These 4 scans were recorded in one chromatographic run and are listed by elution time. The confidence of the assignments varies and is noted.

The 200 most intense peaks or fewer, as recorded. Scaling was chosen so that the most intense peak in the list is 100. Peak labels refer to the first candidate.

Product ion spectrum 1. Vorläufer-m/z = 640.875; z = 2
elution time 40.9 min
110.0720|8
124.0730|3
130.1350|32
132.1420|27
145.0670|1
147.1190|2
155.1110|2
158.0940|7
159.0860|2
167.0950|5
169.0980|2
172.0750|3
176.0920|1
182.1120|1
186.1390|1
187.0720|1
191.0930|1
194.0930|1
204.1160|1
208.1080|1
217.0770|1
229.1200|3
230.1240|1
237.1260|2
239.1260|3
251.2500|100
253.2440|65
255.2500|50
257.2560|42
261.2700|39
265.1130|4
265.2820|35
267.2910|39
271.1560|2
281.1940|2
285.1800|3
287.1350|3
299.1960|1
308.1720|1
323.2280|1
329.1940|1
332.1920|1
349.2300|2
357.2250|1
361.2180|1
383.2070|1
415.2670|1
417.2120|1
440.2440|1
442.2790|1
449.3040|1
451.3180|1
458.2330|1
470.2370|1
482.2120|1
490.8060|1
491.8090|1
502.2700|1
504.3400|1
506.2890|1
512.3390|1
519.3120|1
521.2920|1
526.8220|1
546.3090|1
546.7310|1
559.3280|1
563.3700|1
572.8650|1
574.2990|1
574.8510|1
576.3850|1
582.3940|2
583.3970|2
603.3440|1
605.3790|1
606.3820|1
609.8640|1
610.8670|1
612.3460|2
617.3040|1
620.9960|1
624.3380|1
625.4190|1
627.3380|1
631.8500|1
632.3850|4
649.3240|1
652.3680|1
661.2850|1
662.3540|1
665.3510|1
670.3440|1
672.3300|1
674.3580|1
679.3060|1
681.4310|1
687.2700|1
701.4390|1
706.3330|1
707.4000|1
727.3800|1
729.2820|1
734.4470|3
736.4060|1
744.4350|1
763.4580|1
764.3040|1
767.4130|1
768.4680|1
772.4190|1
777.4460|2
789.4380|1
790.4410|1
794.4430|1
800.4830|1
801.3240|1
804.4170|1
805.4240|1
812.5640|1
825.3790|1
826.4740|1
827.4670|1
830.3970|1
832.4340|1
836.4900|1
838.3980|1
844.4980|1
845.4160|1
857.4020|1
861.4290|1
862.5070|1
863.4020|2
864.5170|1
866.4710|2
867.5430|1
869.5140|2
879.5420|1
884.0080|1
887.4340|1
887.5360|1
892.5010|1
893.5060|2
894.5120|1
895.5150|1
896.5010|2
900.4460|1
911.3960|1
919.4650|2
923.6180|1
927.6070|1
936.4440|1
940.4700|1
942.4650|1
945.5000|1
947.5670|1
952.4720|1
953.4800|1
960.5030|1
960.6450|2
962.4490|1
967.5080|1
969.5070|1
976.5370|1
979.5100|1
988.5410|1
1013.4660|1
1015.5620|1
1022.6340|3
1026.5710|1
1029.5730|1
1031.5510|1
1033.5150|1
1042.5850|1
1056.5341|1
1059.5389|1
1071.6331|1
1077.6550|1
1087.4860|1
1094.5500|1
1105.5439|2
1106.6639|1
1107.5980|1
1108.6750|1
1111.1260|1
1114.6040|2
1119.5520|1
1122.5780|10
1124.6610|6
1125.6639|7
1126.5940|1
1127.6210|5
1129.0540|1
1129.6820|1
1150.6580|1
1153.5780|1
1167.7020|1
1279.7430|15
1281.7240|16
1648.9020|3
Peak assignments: -
Putative peptide: not identified
Precursor neutral mass: 1279.735 Da

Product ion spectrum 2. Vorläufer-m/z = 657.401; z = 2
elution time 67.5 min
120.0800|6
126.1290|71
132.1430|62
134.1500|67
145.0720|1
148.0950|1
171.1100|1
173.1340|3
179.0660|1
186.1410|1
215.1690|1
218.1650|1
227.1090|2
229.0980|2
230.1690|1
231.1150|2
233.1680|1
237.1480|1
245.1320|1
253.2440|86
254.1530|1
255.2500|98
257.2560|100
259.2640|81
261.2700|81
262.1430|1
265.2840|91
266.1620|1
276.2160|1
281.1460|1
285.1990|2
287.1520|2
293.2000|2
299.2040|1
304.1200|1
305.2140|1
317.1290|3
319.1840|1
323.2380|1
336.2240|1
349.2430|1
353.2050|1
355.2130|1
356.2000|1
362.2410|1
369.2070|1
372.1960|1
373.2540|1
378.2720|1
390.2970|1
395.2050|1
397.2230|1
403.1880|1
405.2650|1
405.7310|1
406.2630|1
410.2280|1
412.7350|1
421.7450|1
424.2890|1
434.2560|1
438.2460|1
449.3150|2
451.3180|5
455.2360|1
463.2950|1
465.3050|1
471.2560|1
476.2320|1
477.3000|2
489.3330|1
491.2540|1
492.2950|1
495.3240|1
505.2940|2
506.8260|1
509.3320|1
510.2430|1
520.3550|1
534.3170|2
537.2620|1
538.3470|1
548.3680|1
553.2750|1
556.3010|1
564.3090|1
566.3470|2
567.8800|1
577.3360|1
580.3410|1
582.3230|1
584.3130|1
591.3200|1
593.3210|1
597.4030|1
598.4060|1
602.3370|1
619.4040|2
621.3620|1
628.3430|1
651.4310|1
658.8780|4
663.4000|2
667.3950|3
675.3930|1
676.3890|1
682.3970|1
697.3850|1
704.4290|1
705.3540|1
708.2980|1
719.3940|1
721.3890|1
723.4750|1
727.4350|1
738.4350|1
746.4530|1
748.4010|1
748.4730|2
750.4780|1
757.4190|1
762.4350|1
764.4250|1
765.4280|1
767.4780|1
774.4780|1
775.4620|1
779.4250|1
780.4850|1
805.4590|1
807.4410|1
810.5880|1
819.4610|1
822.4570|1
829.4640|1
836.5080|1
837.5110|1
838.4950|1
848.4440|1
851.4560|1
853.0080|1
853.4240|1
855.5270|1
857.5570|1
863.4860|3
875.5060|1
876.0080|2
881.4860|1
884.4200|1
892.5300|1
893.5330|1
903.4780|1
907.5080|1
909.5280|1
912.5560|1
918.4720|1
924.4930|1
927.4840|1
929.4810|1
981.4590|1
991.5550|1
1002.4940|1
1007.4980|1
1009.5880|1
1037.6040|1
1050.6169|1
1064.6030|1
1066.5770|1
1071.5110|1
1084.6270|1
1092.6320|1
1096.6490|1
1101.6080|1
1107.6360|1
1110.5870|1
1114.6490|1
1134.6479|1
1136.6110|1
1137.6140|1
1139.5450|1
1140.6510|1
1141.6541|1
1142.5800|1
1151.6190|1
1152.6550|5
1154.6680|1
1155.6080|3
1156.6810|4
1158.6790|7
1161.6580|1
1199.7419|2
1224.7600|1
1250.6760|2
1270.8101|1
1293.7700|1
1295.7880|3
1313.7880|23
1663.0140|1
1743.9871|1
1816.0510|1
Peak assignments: 451.3180 y1, 566.3470 y2, 667.3950 y3, 780.4850 y4, 406.2630 b1, 477.3000 b2, 534.3170 b3, 863.4860 b6, 378.2720 a1, 1313.7880 precursor, 305.2140 tag ion, 126.1290 reporter ion, 132.1430 reporter ion, 134.1500 reporter ion
Putative peptide: [+304.2071]-TAGLTDK[+304.2071]
Match probability: 75%
Other candidates: none
Precursor neutral mass: 1312.787 Da

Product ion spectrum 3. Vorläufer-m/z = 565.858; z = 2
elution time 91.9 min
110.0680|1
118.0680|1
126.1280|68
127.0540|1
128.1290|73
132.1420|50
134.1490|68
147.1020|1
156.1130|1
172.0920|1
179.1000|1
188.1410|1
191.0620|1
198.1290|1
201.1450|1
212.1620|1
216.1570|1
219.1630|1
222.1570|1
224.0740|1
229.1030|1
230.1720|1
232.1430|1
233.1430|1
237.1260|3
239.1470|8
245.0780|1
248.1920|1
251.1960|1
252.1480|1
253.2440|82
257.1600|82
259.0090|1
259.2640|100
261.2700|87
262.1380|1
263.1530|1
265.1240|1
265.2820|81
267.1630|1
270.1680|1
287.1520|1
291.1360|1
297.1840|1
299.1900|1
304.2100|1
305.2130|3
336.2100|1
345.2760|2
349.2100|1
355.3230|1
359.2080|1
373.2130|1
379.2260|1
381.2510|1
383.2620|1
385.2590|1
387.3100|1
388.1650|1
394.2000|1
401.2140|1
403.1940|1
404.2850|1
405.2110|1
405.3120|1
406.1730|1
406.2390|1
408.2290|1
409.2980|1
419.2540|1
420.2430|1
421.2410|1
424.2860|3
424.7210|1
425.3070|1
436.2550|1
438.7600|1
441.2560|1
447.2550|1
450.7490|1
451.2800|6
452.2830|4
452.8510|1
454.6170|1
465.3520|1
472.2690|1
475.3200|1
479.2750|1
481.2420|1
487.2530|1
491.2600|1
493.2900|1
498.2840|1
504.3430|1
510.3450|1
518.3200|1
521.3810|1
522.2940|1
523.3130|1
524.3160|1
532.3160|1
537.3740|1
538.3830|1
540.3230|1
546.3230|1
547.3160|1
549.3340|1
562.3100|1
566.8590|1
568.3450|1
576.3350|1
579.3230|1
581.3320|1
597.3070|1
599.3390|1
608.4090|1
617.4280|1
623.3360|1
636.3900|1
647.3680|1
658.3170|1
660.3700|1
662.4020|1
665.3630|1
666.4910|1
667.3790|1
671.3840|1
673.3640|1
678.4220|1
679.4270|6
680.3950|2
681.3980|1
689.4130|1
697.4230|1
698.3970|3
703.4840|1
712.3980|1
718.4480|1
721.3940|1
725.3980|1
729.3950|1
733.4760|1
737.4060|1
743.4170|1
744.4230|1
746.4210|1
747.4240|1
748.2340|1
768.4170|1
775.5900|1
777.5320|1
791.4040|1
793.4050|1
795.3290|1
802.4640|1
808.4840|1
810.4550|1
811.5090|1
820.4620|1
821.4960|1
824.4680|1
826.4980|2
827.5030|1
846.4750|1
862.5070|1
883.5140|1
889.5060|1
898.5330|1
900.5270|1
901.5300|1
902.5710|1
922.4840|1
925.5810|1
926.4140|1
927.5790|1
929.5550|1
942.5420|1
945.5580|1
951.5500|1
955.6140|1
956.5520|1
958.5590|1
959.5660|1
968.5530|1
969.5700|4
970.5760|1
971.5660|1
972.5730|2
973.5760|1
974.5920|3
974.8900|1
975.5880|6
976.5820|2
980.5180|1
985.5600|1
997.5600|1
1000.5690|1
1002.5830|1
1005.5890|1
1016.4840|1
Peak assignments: -
Putative peptide: none found
Precursor neutral mass: 1129.701 Da

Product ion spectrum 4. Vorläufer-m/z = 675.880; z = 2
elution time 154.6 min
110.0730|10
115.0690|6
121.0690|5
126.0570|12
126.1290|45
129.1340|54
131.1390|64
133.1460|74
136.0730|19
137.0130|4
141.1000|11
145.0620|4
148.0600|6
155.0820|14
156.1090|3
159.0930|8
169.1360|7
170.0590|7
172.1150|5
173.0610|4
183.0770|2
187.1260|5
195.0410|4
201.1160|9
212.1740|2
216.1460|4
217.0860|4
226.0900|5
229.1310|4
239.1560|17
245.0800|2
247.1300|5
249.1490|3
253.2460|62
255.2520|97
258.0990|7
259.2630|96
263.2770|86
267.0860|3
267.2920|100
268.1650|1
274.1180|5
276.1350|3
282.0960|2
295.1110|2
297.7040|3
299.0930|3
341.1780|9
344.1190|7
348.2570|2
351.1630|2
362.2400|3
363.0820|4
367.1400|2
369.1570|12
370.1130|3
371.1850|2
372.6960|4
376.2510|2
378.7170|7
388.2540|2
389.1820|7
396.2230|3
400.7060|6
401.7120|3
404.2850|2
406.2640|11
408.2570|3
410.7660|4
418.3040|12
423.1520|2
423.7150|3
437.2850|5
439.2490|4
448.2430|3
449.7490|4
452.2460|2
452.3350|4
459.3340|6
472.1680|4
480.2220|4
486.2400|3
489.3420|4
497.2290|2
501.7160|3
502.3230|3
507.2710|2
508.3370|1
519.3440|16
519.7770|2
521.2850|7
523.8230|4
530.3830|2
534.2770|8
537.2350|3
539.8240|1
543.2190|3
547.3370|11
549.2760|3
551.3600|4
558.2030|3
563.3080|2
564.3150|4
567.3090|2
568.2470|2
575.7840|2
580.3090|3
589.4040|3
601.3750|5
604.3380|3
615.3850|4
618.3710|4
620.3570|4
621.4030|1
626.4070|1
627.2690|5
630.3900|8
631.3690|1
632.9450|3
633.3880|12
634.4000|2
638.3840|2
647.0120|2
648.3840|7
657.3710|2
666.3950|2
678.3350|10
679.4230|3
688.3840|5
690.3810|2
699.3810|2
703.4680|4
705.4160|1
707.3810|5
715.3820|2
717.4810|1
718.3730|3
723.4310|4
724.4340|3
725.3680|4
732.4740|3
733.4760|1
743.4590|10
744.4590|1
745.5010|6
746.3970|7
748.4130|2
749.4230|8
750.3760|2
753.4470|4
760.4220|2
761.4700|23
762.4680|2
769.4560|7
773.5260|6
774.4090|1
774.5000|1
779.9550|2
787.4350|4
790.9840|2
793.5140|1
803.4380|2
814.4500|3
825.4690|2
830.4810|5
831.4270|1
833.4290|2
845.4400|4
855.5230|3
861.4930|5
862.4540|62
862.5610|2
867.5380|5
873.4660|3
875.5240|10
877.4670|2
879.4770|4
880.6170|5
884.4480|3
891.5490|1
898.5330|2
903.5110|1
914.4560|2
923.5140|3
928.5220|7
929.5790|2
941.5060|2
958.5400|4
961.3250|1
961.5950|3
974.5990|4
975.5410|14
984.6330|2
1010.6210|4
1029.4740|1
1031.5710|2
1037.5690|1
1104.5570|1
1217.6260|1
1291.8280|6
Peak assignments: -
Putative peptide: no peptide assigned
Precursor neutral mass: 1349.745 Da

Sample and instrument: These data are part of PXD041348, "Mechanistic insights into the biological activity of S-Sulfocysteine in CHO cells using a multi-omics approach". Source organism: Cricetulus griseus. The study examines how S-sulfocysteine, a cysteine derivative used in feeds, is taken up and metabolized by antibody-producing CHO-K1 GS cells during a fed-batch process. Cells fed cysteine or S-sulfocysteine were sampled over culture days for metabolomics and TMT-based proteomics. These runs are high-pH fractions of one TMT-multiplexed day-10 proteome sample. Enzyme: trypsin. For these measurements the instrument was timsTOF Pro.